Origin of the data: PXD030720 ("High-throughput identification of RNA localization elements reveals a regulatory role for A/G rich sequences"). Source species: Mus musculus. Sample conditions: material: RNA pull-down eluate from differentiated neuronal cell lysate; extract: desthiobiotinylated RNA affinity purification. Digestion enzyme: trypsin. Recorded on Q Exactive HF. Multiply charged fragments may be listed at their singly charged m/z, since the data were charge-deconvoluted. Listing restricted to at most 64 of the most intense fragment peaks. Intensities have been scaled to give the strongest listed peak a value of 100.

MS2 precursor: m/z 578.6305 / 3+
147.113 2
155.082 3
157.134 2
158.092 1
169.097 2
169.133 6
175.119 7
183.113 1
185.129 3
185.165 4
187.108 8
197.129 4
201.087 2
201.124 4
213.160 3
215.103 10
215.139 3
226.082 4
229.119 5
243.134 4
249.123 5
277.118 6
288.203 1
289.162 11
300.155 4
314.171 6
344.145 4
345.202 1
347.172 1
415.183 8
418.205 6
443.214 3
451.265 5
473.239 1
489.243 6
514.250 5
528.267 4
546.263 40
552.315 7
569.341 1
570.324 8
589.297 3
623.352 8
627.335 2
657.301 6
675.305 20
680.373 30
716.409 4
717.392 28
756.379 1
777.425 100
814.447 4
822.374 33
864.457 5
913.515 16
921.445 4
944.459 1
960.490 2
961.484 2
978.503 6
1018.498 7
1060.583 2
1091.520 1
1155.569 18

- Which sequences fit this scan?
  1) VDVEALENSPGATYIR (99%)

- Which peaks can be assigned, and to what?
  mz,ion
155.08,internal PG
157.13,internal AL-CO
158.09,y1-NH3
175.12,y1
185.13,internal AL
187.11,a2
201.09,internal EA
201.12,internal VE-CO
215.10,b2
215.14,internal LE-CO
229.12,internal VE
243.13,internal LE
288.20,y2
300.16,internal VEA
314.17,b3
344.15,internal DVE
415.18,internal DVEA
443.21,b4
451.27,y3
514.25,b5
552.32,y4
623.35,y5
627.34,b6
680.37,y6
756.38,b7
777.43,y7
864.46,y8
960.49,y9-H2O
978.50,y9

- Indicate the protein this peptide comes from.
  Signal recognition particle subunit SRP72 (Srp72, F8VQC1), residues 516 to 531.

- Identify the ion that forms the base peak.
  The peak at m/z 777.425 is y7: the last 7 residues (PGATYIR), charge 1+.

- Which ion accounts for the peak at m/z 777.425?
  m/z 777.425 represents y7, namely the last 7 residues (PGATYIR), charge 1+.